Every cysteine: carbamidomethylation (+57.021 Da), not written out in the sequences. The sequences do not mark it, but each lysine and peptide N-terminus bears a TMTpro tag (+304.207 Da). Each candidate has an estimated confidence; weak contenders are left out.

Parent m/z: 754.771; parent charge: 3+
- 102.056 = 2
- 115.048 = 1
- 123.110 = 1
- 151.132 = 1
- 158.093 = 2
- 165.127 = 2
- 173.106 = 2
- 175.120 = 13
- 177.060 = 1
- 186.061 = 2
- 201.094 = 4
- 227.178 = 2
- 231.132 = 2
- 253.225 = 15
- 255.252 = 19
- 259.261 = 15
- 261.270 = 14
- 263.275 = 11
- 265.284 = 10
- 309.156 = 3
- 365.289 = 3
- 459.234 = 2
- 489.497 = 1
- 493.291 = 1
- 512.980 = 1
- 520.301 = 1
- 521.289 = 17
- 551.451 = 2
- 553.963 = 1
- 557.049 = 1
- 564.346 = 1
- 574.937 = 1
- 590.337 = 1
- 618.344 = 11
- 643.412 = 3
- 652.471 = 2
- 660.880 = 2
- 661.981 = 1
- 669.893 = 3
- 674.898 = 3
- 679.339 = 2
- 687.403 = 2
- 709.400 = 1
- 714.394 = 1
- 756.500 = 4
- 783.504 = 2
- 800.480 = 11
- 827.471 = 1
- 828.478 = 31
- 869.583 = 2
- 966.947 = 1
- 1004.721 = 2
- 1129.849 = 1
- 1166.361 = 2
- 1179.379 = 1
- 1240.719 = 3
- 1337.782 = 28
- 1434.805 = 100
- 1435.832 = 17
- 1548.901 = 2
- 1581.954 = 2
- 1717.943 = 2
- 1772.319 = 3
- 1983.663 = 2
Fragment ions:
175.120: y1
643.412: y5
756.500: y6
869.583: y7
1240.719: y11
1337.782: y12
521.289: b2
618.344: b3
828.478: b5
158.093: y1-NH3
660.880: y12-NH3^2
709.400: y13-NH3^2
493.291: a2
590.337: a3
800.480: a5
309.156: int. PPGG
102.056: imm. E
ID: SEPPLPPGGQELLELLLR
Probability: 99%
Elemental formula: C97[13C]7H173N23[15N]2O30
Matched intensity: 33%
Backbone bonds with an ion: 9 of 17
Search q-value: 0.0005
Neutral mass: 2261.291 Da

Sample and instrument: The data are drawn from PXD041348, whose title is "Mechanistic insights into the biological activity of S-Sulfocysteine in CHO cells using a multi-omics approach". Sample from Cricetulus griseus. Sample conditions: run type: fraction series; strain: CHO-K1 GS; material: cells; extract: tryptic peptides, high pH reversed-phase fraction; fraction: fraction 3. Proteins were cut into peptides with trypsin. Mass spectrometer: timsTOF Pro.